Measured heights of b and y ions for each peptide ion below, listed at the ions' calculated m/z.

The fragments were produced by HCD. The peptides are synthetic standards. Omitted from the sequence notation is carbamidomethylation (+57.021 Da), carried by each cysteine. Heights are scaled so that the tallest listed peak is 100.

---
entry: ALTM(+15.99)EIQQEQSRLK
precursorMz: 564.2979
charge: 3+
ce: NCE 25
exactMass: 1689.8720
mz: [147.1128,185.1284,286.1761,503.3300,508.7778,562.2542,565.3198,629.8411,631.3886,703.3588,753.8827,760.4312,810.4247,888.4897]
intensity: [2,17,3,2,3,1,6,15,3,22,100,2,2,2]
annotation: ["y1","b2","b3","y4","y8++","b5","y9++","y10++","y5","y11++","y12++","y6","y13++","y7"]

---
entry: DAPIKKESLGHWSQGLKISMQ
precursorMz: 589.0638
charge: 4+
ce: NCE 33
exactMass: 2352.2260
mz: [147.0764,187.0713,278.1169,284.1241,365.1489,392.8839,397.2082,478.2330,483.9210,545.6144,588.8222,606.3279,653.0156,663.7021,681.8619,690.7103,692.7127,719.4120,723.0613,725.3779,736.3929,776.4335,782.4407,786.4036,789.4072,817.9179,850.9249,874.4600,904.4921,914.9724,938.5074,979.0198,991.5241]
intensity: [100,26,9,6,2,2,2,2,3,1,21,5,3,1,5,1,4,2,13,6,3,6,7,2,2,4,1,9,1,2,2,2,3]
annotation: ["y1","b2","y2","b3","y3","b11+++","b4","y4","b13+++","b15+++","b11++","y5","y17+++","b18+++","b12++","y18+++","b19+++","y6","y19+++","b13++","b20+++","y7","b7","y14++","b14++","b15++","y15++","b16++","y8","y16++","b17++","y17++","y9"]

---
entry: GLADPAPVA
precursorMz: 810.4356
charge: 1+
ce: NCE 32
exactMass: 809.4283
mz: [171.1128,189.1234,242.1499,286.1761,357.1768,357.2133,454.2660,525.2667,569.2930,622.3195,721.3879]
intensity: [10,2,7,100,16,5,25,50,3,3,9]
annotation: ["b2","y2","b3","y3","b4","y4","y5","b6","y6","b7","b8"]

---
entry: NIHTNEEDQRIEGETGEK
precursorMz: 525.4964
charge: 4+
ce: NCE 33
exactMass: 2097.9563
mz: [147.1128,217.6159,228.1343,276.1554,333.1768,355.1668,365.1932,434.2245,466.2408,509.7618,545.2482,563.2672,573.7911,580.2838,619.2814,620.2886,624.6171,631.3046,695.8259,709.3264,749.3312,760.3472,768.8555,817.3687,838.3690,862.4153,867.8925]
intensity: [23,4,1,4,19,4,8,36,5,11,6,8,100,10,7,25,10,81,31,17,10,8,1,6,2,3,7]
annotation: ["y1","y4++","b2","y2","y3","b6++","b3","y4","b4","y9++","y14+++","y5","y10++","b5","b10++","y6","y16+++","y11++","y12++","b6","y7","y13++","b13++","y14++","b7","y8","y15++"]

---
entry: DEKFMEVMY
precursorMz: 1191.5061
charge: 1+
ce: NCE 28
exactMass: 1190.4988
mz: [245.0768,313.1216,373.1718,520.2402,651.2807,780.3232,819.3416,879.3917,947.4365,1010.4322,1076.4791]
intensity: [2,4,18,58,43,58,4,100,12,51,9]
annotation: ["b2","y2","b3","b4","b5","b6","y6","b7","y7","b8","y8"]

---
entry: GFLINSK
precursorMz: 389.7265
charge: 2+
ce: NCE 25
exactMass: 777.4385
mz: [147.1128,205.0972,234.1448,287.6816,318.1812,348.1878,361.2158,461.2718,574.3559]
intensity: [2,24,8,7,6,24,3,48,100]
annotation: ["y1","b2","y2","y5++","b3","y3","y6++","y4","y5"]

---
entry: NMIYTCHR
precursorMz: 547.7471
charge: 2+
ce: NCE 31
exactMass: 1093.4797
mz: [175.1190,246.0907,287.1317,312.1779,359.1747,368.6634,425.2054,472.2085,490.7257,573.2562,736.3195,849.4036,980.4441]
intensity: [12,45,2,5,21,8,8,8,4,31,100,61,1]
annotation: ["y1","b2","y4++","y2","b3","y5++","y6++","y3","y7++","y4","y5","y6","y7"]

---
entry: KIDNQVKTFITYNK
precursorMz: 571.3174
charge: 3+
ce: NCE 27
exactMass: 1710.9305
mz: [147.1128,261.1557,464.2665,525.2667,599.3148,638.3508,678.3695,698.3832,735.8830,783.4197,785.4192,792.4250,826.4781,886.4669,1014.5618]
intensity: [20,20,20,30,20,30,20,40,80,20,30,100,20,50,20]
annotation: ["y1","y2","b8++","y4","b5","y5","y11++","b6","y12++","b13++","y6","y13++","b7","y7","y8"]

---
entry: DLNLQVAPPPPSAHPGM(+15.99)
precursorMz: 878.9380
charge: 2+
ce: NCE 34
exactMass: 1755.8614
mz: [166.0532,223.0747,229.1183,320.1275,343.1612,405.1842,453.7105,456.2453,457.1864,502.2369,584.3038,587.2897,683.3723,712.3083,754.4094,809.3610,906.4138,1003.4666,1074.5037,1173.5721]
intensity: [4,1,22,11,79,3,3,36,5,6,12,16,12,5,5,33,30,100,23,8]
annotation: ["y1","y2","b2","y3","b3","y8++","y9++","b4","y4","y10++","b5","y12++","b6","y7","b7","y8","y9","y10","y11","y12"]

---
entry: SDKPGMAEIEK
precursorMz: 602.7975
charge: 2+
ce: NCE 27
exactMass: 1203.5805
mz: [147.1128,203.0663,276.1554,331.1612,389.2395,428.2140,437.7206,501.7681,518.2820,559.2816,589.3192,616.2759,720.3597,777.3811,816.3557,874.4339,929.4397,1002.5289,1058.4823]
intensity: [6,2,5,6,4,2,5,33,1,2,4,1,1,7,4,100,4,1,4]
annotation: ["y1","b2","y2","b3","y3","b4","y8++","y9++","y4","y10++","y5","b6","y6","y7","b8","y8","b9","y9","b10"]

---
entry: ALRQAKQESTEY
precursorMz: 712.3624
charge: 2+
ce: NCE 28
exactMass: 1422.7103
mz: [182.0812,185.1284,311.1237,341.2296,398.7430,412.1714,463.2643,469.2881,499.2035,506.7803,540.3253,557.3042,620.3018,621.8255,628.2460,668.4202,676.8439,756.3046,796.4788,884.3996,925.5214,955.4367,1012.5534,1083.4952,1113.6011,1239.5964,1242.6437]
intensity: [3,2,7,11,3,7,11,5,7,10,22,26,5,100,6,36,3,10,22,5,27,2,14,3,7,2,1]
annotation: ["y1","b2","y2","b3","b7++","y3","b8++","b4","y4","b9++","b5","b10++","y10++","b11++","y5","b6","y11++","y6","b7","y7","b8","y8","b9","y9","b10","y10","b11"]

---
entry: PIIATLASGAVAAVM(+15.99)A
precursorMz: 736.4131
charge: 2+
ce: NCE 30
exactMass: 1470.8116
mz: [211.1441,237.0903,324.2282,336.1588,395.2653,407.1959,496.3130,577.3014,609.3970,680.4341,824.4876,895.5247,994.5931,1065.6302,1136.6674]
intensity: [19,100,15,31,12,10,12,2,12,15,7,32,14,11,9]
annotation: ["b2","y2","b3","y3","b4","y4","b5","y6","b6","b7","b9","b10","b11","b12","b13"]